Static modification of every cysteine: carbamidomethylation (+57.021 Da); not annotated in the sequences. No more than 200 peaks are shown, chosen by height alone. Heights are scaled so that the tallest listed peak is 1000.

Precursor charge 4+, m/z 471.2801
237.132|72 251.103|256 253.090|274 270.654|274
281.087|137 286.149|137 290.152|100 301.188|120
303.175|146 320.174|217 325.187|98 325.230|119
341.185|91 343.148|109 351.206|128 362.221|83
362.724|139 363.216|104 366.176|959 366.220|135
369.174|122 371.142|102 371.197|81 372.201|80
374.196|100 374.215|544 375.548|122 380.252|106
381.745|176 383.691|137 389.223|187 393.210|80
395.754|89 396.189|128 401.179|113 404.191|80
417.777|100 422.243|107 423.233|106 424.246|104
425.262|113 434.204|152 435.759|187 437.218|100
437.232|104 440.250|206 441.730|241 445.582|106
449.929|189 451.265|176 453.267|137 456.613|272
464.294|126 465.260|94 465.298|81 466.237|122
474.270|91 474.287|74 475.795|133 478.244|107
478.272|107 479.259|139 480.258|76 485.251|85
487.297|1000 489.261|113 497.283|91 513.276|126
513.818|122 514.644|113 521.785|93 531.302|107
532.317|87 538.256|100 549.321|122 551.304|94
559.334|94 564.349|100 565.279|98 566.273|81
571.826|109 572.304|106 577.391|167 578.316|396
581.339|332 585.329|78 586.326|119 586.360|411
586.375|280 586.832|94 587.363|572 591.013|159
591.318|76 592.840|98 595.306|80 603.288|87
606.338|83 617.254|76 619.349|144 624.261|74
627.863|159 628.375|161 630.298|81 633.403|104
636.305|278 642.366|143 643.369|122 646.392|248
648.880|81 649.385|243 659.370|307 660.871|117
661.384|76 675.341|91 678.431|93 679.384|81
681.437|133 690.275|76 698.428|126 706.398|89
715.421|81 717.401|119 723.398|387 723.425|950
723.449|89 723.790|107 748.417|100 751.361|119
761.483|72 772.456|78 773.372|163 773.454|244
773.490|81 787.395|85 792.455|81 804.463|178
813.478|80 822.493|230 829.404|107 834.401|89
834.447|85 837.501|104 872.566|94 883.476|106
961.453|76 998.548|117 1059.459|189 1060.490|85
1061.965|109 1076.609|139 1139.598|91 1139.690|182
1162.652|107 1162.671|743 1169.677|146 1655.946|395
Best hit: LLDHIKPDKVHVLAAGR, near certain
Molecular formula: C85H144N26O22
Calculated monoisotopic mass: 1881.0949 Da
Mass error: -1.9 ppm
Bond coverage: 10 of 16
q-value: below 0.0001
From protein: ATP-dependent transporter SufC (sufC, A0A0H3C8K7)
Order not shown by the fragments: D3-H4, I5-K6, P7-D8, A15-R17
Matched peaks:
487.297 y5
366.176 internal LDH
723.425 y7
1162.671 y11
374.215 y4
586.360 y6
1655.946 y15
822.493 y8
440.250 internal PDKV
451.265 a4
303.175 y3
479.259 b4
286.149 y3-NH3
475.795 y9^2
464.294 internal KVHV
571.826 b10-NH3^2
706.398 y7-NH3
362.221 y7^2
465.298 internal KVHV 13C
648.880 b11^2
480.258 internal DKVH

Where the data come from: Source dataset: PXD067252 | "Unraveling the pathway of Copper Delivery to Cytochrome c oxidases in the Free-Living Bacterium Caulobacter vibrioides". Species of origin: Caulobacter vibrioides NA1000. Recorded for this sample: strain: NA1000; material: whole cells. The protein sample was treated with trypsin for digestion. The measurements were made on timsTOF Pro.